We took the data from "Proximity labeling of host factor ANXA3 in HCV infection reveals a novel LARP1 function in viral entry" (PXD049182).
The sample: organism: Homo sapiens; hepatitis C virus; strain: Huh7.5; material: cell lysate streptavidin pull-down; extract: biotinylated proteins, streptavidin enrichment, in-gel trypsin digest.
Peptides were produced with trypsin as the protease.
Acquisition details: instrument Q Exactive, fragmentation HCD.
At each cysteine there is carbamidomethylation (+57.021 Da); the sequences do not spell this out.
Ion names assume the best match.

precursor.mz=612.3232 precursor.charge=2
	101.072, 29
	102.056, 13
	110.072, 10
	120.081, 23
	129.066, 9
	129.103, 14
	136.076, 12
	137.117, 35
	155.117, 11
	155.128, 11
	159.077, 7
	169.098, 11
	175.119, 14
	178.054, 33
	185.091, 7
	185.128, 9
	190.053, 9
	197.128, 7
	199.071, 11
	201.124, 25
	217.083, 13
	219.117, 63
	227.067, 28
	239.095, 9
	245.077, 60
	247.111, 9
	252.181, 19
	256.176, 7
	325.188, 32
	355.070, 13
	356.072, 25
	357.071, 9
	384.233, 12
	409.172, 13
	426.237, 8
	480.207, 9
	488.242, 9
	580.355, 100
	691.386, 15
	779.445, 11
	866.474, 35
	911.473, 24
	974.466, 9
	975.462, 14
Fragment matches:
155.128: y1
256.176: y2
384.233: y3
580.355: y5
779.445: y7
866.474: y8
245.077: b2
137.117: y1-H2O
691.386: y6-NH3
227.067: b2-H2O
102.056: a1
217.083: a2
325.188: int. QPV
426.237: int. PVQT
101.072: immonium Q
Best candidate: EDLSAQPVQTK(+8.01)
Estimated confidence: very strong
PTMs: a heavy SILAC label on K11
Elemental formula: C45[13C]6H86N12[15N]2O20
Calculated monoisotopic mass: 1222.6285 Da
Matched intensity: 48%
Protein: Tight junction protein 1 (TJP1, Q07157)
Neutral mass: 1222.632 Da